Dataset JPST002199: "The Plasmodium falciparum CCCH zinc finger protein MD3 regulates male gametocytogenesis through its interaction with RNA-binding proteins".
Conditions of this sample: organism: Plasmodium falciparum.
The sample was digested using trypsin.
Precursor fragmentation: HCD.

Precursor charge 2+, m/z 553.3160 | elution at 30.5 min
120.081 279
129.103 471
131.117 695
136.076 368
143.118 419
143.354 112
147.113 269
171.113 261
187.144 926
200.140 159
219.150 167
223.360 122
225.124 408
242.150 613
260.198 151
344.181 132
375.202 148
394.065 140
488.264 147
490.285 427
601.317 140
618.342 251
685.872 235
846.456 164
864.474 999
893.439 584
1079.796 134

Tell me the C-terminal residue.
Lysine, written K.

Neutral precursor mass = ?
In daltons, 1104.617, from (m/z − 1.00728) × 2.

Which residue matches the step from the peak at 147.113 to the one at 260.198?
Spacing 113.085 -> leucine or isoleucine (L/I), residue mass 113.084.

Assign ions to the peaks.
| m/z | ion |
|---|---|
| 147.113 | y1+ +K |
| 260.198 | y2+ +L |
| 490.285 | y4+ +TE |
| 618.342 | y5+ +Q |
| 864.474 | y7+ +FV |
| 242.150 | b2+ +LQ |
| 129.103 | y1-H2O+ |
| 601.317 | y5-NH3+ |
| 846.456 | y7-H2O+ |
| 488.264 | y8-NH3++ |
| 225.124 | b2-NH3+ |
| 344.181 | internal TEL |
| 375.202 | internal QFV |
| 120.081 | imm F |

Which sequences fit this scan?
LQFVQTELK
Reliability: 0.99